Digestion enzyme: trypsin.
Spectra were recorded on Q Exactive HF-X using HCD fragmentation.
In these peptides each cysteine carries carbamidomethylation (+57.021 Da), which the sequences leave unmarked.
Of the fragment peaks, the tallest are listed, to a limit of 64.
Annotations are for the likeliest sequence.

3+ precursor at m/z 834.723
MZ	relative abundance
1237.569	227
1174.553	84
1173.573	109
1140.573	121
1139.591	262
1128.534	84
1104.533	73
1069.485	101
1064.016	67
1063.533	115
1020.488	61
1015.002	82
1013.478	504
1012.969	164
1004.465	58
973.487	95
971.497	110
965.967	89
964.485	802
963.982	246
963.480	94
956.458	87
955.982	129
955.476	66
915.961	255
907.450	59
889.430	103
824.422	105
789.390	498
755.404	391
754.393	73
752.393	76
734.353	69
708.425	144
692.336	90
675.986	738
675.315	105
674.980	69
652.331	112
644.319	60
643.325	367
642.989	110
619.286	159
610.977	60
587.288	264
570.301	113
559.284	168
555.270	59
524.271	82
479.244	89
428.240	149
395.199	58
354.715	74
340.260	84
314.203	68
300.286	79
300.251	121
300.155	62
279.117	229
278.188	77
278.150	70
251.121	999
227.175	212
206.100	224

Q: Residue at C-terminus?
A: That is lysine (K).

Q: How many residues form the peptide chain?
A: 21 amino acid residues.

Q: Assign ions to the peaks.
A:
y2 314.20
y3 428.24
y4 559.28
y6 755.40
y8 1069.49
y10 1237.57
y10^2+ 619.29
y17^2+ 1013.48
y18^2+ 1064.02
b2 279.12
b10 1128.53
y7-H3PO4 824.42
y8-H3PO4 971.50
y10-H3PO4 1139.59
y10-H3PO4^2+ 570.30
y16-H3PO4^2+ 915.96
y17-H3PO4^2+ 964.49
y17-H2O^2+ 1004.47
y18-H3PO4^2+ 1015.00
y19-H3PO4^2+ 1063.53
a2 251.12
int(PPSLE) 524.27
int(PPSLEQ) 652.33
int(PSLEQH) 692.34

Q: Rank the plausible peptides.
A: MFPTPPSLEQHPAFS[Phospho]PVMNYK[Label:2H(4)]
Estimated confidence: 99%
Close rivals: none

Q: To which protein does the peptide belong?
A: Mediator of RNA polymerase II transcription subunit 13-like (MED13L, Q71F56), residues 864 to 884.